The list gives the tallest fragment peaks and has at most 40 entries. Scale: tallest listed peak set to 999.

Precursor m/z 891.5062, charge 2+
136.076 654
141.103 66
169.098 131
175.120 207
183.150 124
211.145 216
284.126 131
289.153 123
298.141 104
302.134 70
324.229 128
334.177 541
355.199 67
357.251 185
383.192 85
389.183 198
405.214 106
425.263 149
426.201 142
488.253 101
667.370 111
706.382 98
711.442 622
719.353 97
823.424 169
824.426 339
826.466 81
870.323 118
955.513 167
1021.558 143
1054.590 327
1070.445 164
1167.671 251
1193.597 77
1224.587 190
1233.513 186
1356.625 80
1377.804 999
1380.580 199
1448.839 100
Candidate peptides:
  GLYAPLIVEDPKEPLK: 99%
Modified residues: none
Molecular formula: C84H136N18O24
Mass error: +0.2 ppm
Share of listed intensity explained: 61%
Protein match: Copper resistance protein A (copA4, A0ABY3Z7Q8)
Measured neutral mass: 1780.998 Da
Residues whose order the peaks leave open: G1-Y3, P5-L6, P11-E13, P14-K16
Matched peaks: 1377.804 (y_12), 136.076 (imm. Y), 711.442 (y_6), 334.177 (b_3), 1054.590 (y_9), 1167.671 (y_10), 211.145 (int(PL)), 357.251 (y_3), 955.513 (y_8), 169.098 (int(AP)), 324.229 (int(PLI)), 183.150 (int(PL-CO)), 667.370 (int(PLIVED)), 405.214 (b_4), 1448.839 (y_13), 826.466 (y_7), 355.199 (int(PKE)), 141.103 (int(AP-CO))

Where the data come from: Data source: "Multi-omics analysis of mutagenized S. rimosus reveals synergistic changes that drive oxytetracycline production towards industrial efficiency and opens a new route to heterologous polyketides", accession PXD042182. The sample is from Streptomyces rimosus subsp. rimosus. Sample conditions: material: cells. For digestion, trypsin was used. Instrument | Q Exactive HF. Peaks come from MaxQuant's processed lists, in which most multiply charged fragments are given as 1+.